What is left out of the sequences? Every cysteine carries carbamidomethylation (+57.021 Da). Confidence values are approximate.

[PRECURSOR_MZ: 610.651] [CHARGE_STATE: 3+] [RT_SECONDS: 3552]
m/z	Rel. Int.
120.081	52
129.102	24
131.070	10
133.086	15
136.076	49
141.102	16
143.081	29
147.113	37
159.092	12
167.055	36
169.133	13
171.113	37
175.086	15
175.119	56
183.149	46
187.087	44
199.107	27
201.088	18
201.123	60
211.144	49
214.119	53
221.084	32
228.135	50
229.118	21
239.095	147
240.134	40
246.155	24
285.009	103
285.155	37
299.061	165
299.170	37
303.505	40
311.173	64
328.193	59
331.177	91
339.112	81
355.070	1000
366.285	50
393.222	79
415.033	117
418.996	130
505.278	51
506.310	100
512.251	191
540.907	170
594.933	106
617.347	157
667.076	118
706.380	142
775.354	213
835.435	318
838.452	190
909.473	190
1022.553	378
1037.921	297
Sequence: AAAAAPAAGLTEEEALFAR (prob. 99%)
Modifications: none | Share of listed intensity explained: 16% | Bond coverage: 9 of 18 | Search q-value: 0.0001 | Protein: tRNA-binding domain-containing protein (CHLRE_07g326950v5, A0A2K3DJL0) | Protein positions: 70-88 | Organism: Chlamydomonas reinhardtii | Stretches of unproven order: A5-E12, E14-A15
Explained peaks:
immonium F 120.08
b2+ 143.08
y1+ 175.12
b3+ 214.12
y2+ 246.16
b4+ 285.16
y3+ 393.22
y4+ 506.31
y6+ 706.38
y7+ 835.44

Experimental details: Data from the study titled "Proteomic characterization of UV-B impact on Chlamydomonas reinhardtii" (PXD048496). The sample was sourced from Chlamydomonas reinhardtii. For digestion, trypsin was used. Spectra from Q Exactive HF.